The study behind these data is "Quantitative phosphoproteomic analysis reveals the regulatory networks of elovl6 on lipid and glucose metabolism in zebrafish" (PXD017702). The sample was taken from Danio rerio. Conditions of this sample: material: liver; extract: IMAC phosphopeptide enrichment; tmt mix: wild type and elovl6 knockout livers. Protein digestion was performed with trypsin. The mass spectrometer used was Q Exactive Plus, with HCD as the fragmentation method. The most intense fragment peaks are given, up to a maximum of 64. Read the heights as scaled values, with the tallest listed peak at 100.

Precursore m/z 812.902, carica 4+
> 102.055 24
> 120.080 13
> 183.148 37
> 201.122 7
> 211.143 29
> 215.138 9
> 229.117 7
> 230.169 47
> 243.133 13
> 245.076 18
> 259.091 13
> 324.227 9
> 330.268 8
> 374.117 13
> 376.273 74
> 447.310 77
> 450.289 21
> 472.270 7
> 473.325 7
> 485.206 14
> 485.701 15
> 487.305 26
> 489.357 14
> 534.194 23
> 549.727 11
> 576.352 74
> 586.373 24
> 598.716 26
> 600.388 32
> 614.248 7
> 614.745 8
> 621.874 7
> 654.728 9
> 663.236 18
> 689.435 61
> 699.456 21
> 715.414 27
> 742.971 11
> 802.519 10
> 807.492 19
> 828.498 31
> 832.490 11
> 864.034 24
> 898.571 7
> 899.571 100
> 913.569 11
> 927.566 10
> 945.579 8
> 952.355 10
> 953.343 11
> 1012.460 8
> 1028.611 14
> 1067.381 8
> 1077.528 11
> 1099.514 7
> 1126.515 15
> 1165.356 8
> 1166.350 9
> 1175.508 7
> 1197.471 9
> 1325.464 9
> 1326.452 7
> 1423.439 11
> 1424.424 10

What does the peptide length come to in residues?
It has 22 residues.

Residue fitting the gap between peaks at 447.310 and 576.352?
It works out to 129.042, which fits glutamate (E) (residue mass 129.043).

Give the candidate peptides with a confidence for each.
#1 [TMT6plex]-AGNS[Phospho]DS[Phospho]EDEEVLEK[TMT6plex]VEPILEAK[TMT6plex] 0.99

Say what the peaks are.
102.055 is immonium E; 183.148 is PI-CO internal; 201.122 is EV-CO internal; 211.143 is PI internal; 215.138 is LE-CO internal; 229.117 is EV internal; 230.169 is cleaved tag; 243.133 is LE internal; 245.076 is ED internal; 259.091 is EE internal; 324.227 is PIL internal; 374.117 is EDE internal; 376.273 is y1; 447.310 is y2; 450.289 is y6^2; 472.270 is b3; 487.305 is EK[TMT6plex] internal; 576.352 is y3; 586.373 is EK[TMT6plex]V internal; 600.388 is LEK[TMT6plex] internal; 689.435 is y4; 699.456 is VLEK[TMT6plex] internal; 715.414 is EK[TMT6plex]VE internal; 742.971 is y9^2; 802.519 is y5; 807.492 is y10^2; 864.034 is y11^2; 899.571 is y6; 913.569 is y12^2; 952.355 is b7-H3PO4; 1012.460 is b14-H3PO4^2; 1028.611 is y7; 1067.381 is b8-H3PO4; 1126.515 is b16-H3PO4^2; 1165.356 is b8; 1166.350 is b8+i; 1175.508 is b16^2; 1325.464 is b10-H3PO4; 1423.439 is b10

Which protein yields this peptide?
WASH complex subunit 2 isoform X6 (washc2c, A0A8M9PU38), residues 158 to 179.

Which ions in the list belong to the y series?
y1, y2, y3, y4, y5, y6, y7, y9, y10, y11 and y12.

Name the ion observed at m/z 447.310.
Assignment for m/z 447.310: y2, i.e. the last 2 residues (AK), charge 1+.

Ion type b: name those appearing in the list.
b3, b8, b10 and b16.